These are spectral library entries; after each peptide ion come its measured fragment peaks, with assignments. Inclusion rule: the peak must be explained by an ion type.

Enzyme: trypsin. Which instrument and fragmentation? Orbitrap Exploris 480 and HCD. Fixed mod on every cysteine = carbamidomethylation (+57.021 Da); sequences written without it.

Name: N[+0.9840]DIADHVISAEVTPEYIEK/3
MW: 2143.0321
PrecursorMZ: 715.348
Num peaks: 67
110.071 9 immonium H
129.101 21 y1-H2O
130.086 9 y1-NH3
131.081 6 SA-CO internal
136.075 14 immonium Y
147.112 19 y1
159.076 14 SA internal
173.091 4 AE-CO internal
173.128 12 IS-CO internal
183.112 5 IS-H2O internal
199.106 7 TP internal
201.086 10 AE internal
201.122 22 IS internal
203.065 4 a2
215.139 6 IE-CO internal
227.101 23 PE internal
229.117 5 DI internal
231.060 16 b2
237.133 3 HV internal
243.132 3 IE internal
249.158 5 YI-CO internal
253.092 4 DH internal
258.144 9 y2-H2O
276.155 12 y2
277.154 4 YI internal
288.117 12 SAE internal
316.148 3 a3
324.130 5 ADH internal
328.149 6 TPE internal
334.137 4 b6^2+
344.145 5 b3
352.160 6 DHV internal
383.672 3 b7^2+
387.188 3 SAEV internal
389.238 14 y3
389.700 43 y6^2+
390.164 25 PEY internal
406.197 4 EYI internal
423.196 8 ADHV internal
440.224 9 y7^2+
474.722 10 b9-H2O^2+
483.728 3 b9^2+
491.210 11 TPEY internal
503.246 14 PEYI internal
510.243 3 b10-H2O^2+
552.302 22 y4
632.288 12 PEYIE internal
639.266 10 a6
663.339 3 y5-H2O
667.264 30 b6
681.341 14 y5
683.821 4 b13^2+
738.340 6 a7
748.331 4 b7-H2O
766.332 49 b7
778.393 100 y6
948.436 21 b9-H2O
966.448 13 b9
978.511 15 y8
1019.477 18 b10-H2O
1037.479 18 b10
1089.549 4 y9-H2O
1107.552 5 y9
1138.538 5 a11
1148.508 4 b11-H2O
1166.526 51 b11
1265.607 11 b12
ID confidence: confident

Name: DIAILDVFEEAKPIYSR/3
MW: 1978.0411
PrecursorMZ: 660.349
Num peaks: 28
120.080 20 immonium F
136.075 7 immonium Y
157.133 18 IA-CO internal
175.118 10 y1
185.128 14 IA internal
187.107 5 DV-CO internal
201.086 5 EA internal
201.122 100 a2
211.142 4 PI internal
215.102 4 DV internal
229.118 65 b2
277.119 5 FE internal
300.155 41 b3
328.186 4 LDV internal
342.204 7 ILD internal
413.237 7 b4
620.311 5 y10^2+
635.348 26 y5
669.849 6 y11^2+
727.375 6 y12^2+
763.442 9 y6
783.906 12 y13^2+
784.415 20 y13^2+ M+1
834.474 12 y7
875.977 6 y15^2+
963.519 14 y8
1092.571 14 y9
1239.633 13 y10
ID confidence: confident

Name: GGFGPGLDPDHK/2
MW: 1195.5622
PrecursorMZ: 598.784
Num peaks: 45
110.071 17 immonium H
115.050 2 b2
120.080 100 immonium F
127.086 12 GP-CO internal
129.102 15 y1-H2O
130.085 8 y1-NH3
147.112 15 y1
155.080 15 GP internal
177.101 5 GF-CO internal
205.096 5 GF internal
212.102 9 GPG internal
244.108 5 b3-H2O
253.092 4 DH internal
262.116 12 b3
266.160 10 y2-H2O
268.165 3 PGL internal
284.170 34 y2
291.143 6 a4
301.127 2 b4-H2O
319.138 9 b4
325.186 3 GPGL internal
350.143 8 PDH internal
383.190 17 PGLD internal
391.193 1 y7^2+
399.195 3 y3
430.714 7 y8-H2O^2+
439.719 23 y8^2+
455.202 3 b6-H2O
459.224 1 y9-H2O^2+
465.171 2 DPDH internal
468.230 12 y9^2+
478.238 14 y4-H2O
496.248 53 y4
568.286 3 b7-H2O
593.267 3 y5-H2O
595.268 10 PGLDPD internal
611.273 12 y5
683.306 3 b8-H2O
724.361 6 y6
763.369 4 y7-H2O
781.380 25 y7
860.428 4 y8-H2O
878.430 25 y8
917.438 2 y9-H2O
935.453 15 y9
ID confidence: confident